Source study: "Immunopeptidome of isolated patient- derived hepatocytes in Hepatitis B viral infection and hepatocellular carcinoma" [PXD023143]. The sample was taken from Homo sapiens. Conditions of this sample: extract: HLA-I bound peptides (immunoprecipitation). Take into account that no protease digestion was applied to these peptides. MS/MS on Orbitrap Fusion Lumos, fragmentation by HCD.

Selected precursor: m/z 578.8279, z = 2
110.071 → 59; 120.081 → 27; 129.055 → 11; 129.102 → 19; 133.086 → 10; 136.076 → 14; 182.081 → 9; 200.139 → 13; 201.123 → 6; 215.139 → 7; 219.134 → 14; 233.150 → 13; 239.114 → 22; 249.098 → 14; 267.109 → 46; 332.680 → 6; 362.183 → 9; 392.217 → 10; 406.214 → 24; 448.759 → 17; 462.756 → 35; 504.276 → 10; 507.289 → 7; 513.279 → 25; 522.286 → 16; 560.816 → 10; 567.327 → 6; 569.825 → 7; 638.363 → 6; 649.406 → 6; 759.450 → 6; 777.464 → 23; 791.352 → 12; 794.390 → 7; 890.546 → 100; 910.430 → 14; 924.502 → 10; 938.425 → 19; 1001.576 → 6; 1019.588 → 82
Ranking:
#1 HEIQRFITL (firm, 99%)
Elemental formula: C53H85N15O14
Theoretical neutral mass: 1155.6400 Da
Precursor error: +1.0 ppm
Explained intensity: 72%
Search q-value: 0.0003
Protein's organism: Homo sapiens
Fragment matches:
| m/z | ion |
|---|---|
| 110.071 | H immonium |
| 120.081 | F immonium |
| 215.139 | y2-H2O |
| 233.150 | y2 |
| 239.114 | a2 |
| 249.098 | b2-H2O |
| 267.109 | b2 |
| 332.680 | b5(2+) |
| 362.183 | b3-H2O |
| 406.214 | b6(2+) |
| 462.756 | b7(2+) |
| 504.276 | b8-H2O(2+) |
| 513.279 | b8(2+) |
| 569.825 | parent-H2O(2+) |
| 649.406 | y5 |
| 759.450 | y6-H2O |
| 777.464 | y6 |
| 794.390 | b6-NH3 |
| 890.546 | y7 |
| 924.502 | b7 |
| 1001.576 | y8-H2O |
| 1019.588 | y8 |